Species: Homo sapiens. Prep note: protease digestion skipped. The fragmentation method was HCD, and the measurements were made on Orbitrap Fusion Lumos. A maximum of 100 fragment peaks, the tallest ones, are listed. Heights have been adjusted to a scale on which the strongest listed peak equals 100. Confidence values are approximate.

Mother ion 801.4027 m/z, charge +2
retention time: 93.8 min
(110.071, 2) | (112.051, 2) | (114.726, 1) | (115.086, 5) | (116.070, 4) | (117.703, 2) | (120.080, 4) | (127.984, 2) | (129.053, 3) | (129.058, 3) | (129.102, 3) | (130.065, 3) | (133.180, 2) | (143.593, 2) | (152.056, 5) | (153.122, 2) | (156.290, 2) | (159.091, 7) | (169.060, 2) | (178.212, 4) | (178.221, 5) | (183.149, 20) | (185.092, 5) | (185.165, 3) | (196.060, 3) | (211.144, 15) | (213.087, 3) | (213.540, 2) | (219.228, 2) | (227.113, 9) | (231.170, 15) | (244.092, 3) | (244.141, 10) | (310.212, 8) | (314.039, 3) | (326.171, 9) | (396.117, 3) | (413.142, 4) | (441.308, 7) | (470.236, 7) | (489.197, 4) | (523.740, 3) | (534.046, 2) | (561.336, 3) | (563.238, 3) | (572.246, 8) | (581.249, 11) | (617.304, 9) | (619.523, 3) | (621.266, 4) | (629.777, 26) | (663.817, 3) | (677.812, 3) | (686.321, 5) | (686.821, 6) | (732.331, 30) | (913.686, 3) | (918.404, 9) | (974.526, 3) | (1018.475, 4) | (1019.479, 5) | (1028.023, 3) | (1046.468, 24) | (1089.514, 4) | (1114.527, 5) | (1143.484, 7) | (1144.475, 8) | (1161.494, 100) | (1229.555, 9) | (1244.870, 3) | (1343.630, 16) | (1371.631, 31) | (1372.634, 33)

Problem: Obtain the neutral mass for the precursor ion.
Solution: 1600.791 Da, found by subtracting 1.00728 from the m/z and multiplying the difference by 2.

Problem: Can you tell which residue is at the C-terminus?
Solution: L/I = leucine or isoleucine.

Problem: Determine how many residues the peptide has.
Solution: The peptide is 13 residues long.

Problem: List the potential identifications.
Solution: {"SRPEFDWQDPLVL": "99%"}

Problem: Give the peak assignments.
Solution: 120.080 = immonium F, 159.091 = immonium W, 183.149 = int. PL-CO, 185.092 = int. DP-CO, 211.144 = int. PL, 213.087 = int. DP, 227.113 = b2-NH3, 231.170 = y2, 244.092 = int. QD, 244.141 = b2, 310.212 = int. PLV, 326.171 = int. DPL, 441.308 = y4, 470.236 = b4, 489.197 = int. PEFD, 523.740 = b8 2+, 572.246 = b9-H2O 2+, 581.249 = b9 2+, 617.304 = b5, 621.266 = b10-NH3 2+, 629.777 = b10 2+, 677.812 = b11-NH3 2+, 686.321 = b11 2+, 686.821 = b11 2+ iso1, 732.331 = b6, 918.404 = b7, 1018.475 = a8, 1019.479 = a8 iso1, 1046.468 = b8, 1143.484 = b9-H2O, 1144.475 = b9-NH3, 1161.494 = b9, 1343.630 = a11, 1371.631 = b11, 1372.634 = b11 iso1

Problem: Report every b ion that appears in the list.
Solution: b2, b4, b5, b6, b7, b8, b9, b10 and b11.

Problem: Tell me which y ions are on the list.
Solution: y2 and y4.

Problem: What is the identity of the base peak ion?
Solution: The ion b9 accounts for m/z 1161.494: the first 9 residues (SRPEFDWQD), charge 1+.

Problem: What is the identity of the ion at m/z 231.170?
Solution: The ion observed at m/z 231.170 is y2. It represents the last 2 residues (VL), charge 1+.